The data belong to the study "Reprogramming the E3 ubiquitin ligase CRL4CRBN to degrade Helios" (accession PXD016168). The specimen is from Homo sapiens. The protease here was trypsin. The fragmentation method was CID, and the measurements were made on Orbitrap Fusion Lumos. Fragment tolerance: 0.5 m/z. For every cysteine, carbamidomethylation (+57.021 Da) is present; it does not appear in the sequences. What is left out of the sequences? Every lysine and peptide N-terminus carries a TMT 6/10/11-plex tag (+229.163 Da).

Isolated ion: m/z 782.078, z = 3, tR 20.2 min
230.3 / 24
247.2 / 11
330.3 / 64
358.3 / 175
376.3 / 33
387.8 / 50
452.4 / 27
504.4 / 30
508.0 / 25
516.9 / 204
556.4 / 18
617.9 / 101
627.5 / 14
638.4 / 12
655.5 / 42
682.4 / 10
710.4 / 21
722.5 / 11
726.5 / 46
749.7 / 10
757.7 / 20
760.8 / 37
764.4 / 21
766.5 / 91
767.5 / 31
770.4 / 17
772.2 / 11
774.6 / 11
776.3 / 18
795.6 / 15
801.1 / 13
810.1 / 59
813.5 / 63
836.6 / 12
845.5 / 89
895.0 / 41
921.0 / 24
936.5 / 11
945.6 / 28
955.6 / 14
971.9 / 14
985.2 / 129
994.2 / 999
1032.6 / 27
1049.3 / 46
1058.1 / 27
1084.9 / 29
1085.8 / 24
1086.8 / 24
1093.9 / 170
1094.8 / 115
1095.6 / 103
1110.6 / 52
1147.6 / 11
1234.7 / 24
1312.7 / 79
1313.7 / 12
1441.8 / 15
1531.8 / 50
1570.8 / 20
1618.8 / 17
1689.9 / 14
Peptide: QPTVASPAESDEENRQK, firm, 99%
PTMs: only the fixed ones
Theoretical neutral mass: 2343.2072 Da
Protein match: DNA-binding protein SATB1 (SATB1, Q01826)
Observed mass: 2343.212 Da
Order not shown by the fragments: P7-E9, N14-R15
Labelled peaks:
230.3 / 24 (?)
247.2 / 11 (?)
330.3 / 64 (a1)
358.3 / 175 (b1)
376.3 / 33 (y1)
387.8 / 50 (y4^2)
452.4 / 27 (y5^2)
504.4 / 30 (y2)
508.0 / 25 (?)
516.9 / 204 (y6^2)
556.4 / 18 (b3)
617.9 / 101 (y8^2)
627.5 / 14 (?)
638.4 / 12 (?)
655.5 / 42 (b4)
682.4 / 10 (?)
710.4 / 21 (?)
722.5 / 11 (?)
726.5 / 46 (b5)
749.7 / 10 (?)
757.7 / 20 (?)
760.8 / 37 (?)
764.4 / 21 (?)
766.5 / 91 (y11^2)
767.5 / 31 (?)
770.4 / 17 (?)
772.2 / 11 (?)
774.6 / 11 (y4)
776.3 / 18 (?)
795.6 / 15 (?)
801.1 / 13 (?)
810.1 / 59 (y12^2)
813.5 / 63 (b6)
836.6 / 12 (?)
845.5 / 89 (y13^2)
895.0 / 41 (y14^2)
921.0 / 24 (b15^2)
936.5 / 11 (?)
945.6 / 28 (y15^2)
955.6 / 14 (?)
971.9 / 14 (?)
985.2 / 129 (b16^2 or y16-18^2)
994.2 / 999 (y16^2)
1032.6 / 27 (y6)
1049.3 / 46 (?)
1058.1 / 27 (?)
1084.9 / 29 (?)
1085.8 / 24 (?)
1086.8 / 24 (?)
1093.9 / 170 (?)
1094.8 / 115 (?)
1095.6 / 103 (?)
1110.6 / 52 (b9)
1147.6 / 11 (y7)
1234.7 / 24 (y8)
1312.7 / 79 (b11)
1313.7 / 12 (b11+i)
1441.8 / 15 (b12)
1531.8 / 50 (y11)
1570.8 / 20 (b13)
1618.8 / 17 (?)
1689.9 / 14 (y13)